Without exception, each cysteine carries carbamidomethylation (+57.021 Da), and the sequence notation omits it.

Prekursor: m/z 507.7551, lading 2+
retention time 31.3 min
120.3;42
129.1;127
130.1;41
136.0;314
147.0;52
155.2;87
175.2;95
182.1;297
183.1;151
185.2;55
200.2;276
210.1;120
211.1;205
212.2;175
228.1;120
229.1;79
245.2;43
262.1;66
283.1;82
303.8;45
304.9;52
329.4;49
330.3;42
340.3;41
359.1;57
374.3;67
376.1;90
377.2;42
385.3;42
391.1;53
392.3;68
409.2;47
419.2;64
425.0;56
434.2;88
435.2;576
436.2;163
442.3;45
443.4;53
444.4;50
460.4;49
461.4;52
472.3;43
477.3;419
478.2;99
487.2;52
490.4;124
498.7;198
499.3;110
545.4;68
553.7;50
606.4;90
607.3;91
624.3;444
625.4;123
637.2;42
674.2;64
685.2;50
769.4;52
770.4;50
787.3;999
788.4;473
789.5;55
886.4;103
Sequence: QVYFTNSR
Confidence in the match: 99%
Other contenders: nothing close
Elemental formula: C45H67N13O14
Error: +2.6 ppm
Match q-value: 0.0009
Observed mass: 1013.496 Da
Fragment ions:
120.3;42 (?)
129.1;127 (?)
130.1;41 (?)
136.0;314 (Imm-Y)
147.0;52 (?)
155.2;87 (?)
175.2;95 (y1)
182.1;297 (?)
183.1;151 (?)
185.2;55 (?)
200.2;276 (a2)
210.1;120 (b2-H2O)
211.1;205 (b2-NH3)
212.2;175 (?)
228.1;120 (b2)
229.1;79 (?)
245.2;43 (y2-NH3)
262.1;66 (y2)
283.1;82 (?)
303.8;45 (?)
304.9;52 (?)
329.4;49 (?)
330.3;42 (?)
340.3;41 (?)
359.1;57 (y3-NH3)
374.3;67 (b3-NH3)
376.1;90 (y3)
377.2;42 (?)
385.3;42 (?)
391.1;53 (b3)
392.3;68 (?)
409.2;47 (?)
419.2;64 (?)
425.0;56 (?)
434.2;88 (?)
435.2;576 (?)
436.2;163 (?)
442.3;45 (?)
443.4;53 (?)
444.4;50 (?)
460.4;49 (?)
461.4;52 (?)
472.3;43 (?)
477.3;419 (y4)
478.2;99 (y4 M+1)
487.2;52 (?)
490.4;124 (?)
498.7;198 (p-H2O++)
499.3;110 (?)
545.4;68 (?)
553.7;50 (?)
606.4;90 (y5-H2O)
607.3;91 (y5-NH3)
624.3;444 (y5)
625.4;123 (y5 M+1)
637.2;42 (?)
674.2;64 (?)
685.2;50 (?)
769.4;52 (y6-H2O)
770.4;50 (?)
787.3;999 (y6)
788.4;473 (y6 M+1)
789.5;55 (?)
886.4;103 (y7)

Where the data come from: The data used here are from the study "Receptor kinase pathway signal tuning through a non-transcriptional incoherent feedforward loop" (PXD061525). The sample derives from Arabidopsis thaliana. Anti-GFP immunoprecipitation of MAKR5-GFP, SDS-PAGE, in-gel trypsin digestion (5 lane slices for shotgun, or MAKR5 band for phospho analysis); nano-LC C18 on an Orbitrap Fusion, DDA top speed, HCD, ion-trap MS2. Enzyme: trypsin. For these measurements the instrument was Orbitrap Fusion. Fragment tolerance: 0.5 m/z.